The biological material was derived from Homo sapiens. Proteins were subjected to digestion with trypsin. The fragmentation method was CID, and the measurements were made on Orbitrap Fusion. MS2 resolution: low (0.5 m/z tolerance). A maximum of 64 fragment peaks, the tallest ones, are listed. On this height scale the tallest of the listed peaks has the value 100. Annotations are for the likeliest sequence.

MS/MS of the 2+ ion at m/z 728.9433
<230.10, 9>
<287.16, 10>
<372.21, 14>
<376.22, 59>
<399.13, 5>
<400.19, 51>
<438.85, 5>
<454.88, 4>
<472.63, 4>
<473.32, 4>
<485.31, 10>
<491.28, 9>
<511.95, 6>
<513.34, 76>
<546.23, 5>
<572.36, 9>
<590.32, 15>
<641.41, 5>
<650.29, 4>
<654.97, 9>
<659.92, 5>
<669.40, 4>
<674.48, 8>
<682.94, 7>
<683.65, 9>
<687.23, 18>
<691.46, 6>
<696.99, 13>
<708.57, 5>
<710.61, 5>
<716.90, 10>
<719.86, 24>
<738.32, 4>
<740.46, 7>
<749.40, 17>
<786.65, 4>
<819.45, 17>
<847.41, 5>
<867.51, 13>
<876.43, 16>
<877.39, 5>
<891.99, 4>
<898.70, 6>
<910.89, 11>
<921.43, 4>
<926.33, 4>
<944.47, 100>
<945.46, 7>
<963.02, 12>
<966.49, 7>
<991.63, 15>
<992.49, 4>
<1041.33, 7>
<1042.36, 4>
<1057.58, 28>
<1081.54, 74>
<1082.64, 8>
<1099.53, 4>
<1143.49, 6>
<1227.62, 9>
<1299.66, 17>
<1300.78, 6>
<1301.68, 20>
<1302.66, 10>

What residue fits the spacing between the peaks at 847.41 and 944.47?
The distance between the peaks is 97.06, which fits the residue mass of proline (P), 97.05.

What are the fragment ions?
{"y1 +K[+229.1629]": 376.22, "y2 +D": 491.28, "y3 +V": 590.32, "y5 +QE": 847.41, "y6 +P": 944.47, "y7 +L": 1057.58, "b1 +[+229.1629]-G": 287.16, "b2 +I": 400.19, "b3 +L": 513.34, "b5 +PQ": 738.32, "b6 +E": 867.51, "b7 +V": 966.49, "b8 +D": 1081.54, "y3-H2O": 572.36, "a2": 372.21, "a3": 485.31, "p-H2O^2": 719.86, "y6 iso1": 945.46, "b8 iso1": 1082.64}

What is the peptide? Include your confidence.
[+229.1629]-GILPQEVDK[+229.1629]
Confidence: 99%